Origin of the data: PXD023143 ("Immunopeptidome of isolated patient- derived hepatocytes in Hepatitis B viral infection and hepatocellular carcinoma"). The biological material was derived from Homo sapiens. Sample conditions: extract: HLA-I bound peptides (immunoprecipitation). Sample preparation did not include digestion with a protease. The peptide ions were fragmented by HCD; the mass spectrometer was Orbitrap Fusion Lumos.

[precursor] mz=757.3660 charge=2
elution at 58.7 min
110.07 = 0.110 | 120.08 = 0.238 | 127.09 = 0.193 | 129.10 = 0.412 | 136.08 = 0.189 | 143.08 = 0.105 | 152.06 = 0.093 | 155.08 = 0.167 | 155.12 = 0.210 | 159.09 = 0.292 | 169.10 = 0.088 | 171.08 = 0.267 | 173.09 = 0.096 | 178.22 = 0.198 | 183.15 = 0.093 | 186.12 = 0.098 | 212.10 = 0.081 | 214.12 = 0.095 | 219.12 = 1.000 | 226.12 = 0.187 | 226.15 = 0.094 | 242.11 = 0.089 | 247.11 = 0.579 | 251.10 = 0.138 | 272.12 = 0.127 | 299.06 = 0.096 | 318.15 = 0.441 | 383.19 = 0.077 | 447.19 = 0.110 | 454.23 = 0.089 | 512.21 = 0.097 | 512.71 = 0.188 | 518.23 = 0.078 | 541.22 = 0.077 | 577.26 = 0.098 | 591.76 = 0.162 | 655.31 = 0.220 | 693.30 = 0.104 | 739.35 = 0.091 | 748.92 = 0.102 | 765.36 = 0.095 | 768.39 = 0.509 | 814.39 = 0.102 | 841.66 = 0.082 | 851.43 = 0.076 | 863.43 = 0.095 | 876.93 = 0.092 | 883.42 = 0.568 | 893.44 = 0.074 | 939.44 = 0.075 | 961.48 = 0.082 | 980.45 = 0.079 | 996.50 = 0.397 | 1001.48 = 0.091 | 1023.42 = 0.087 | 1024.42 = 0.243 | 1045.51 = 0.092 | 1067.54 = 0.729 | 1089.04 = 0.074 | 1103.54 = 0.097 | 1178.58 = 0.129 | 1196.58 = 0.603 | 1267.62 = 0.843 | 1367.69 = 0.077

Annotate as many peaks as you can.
{"y_5": 655.31, "y_6": 768.39, "y_7": 883.42, "y_8": 996.50, "y_9": 1067.54, "y_10": 1196.58, "y_11": 1267.62, "b_2": 247.11, "b_3": 318.15, "b_4": 447.19, "b_5": 518.23, "b_4-CH4SO": 383.19, "b_5-CH4SO": 454.23, "a_2": 219.12, "internal AEA": 272.12, "immonium Y": 136.08}

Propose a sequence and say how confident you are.
M(ox)VAEALDISRETY, confident

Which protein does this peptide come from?
Succinate--CoA ligase [GDP-forming] subunit beta, mitochondrial (SUCLG2, Q96I99), residues 141 to 153.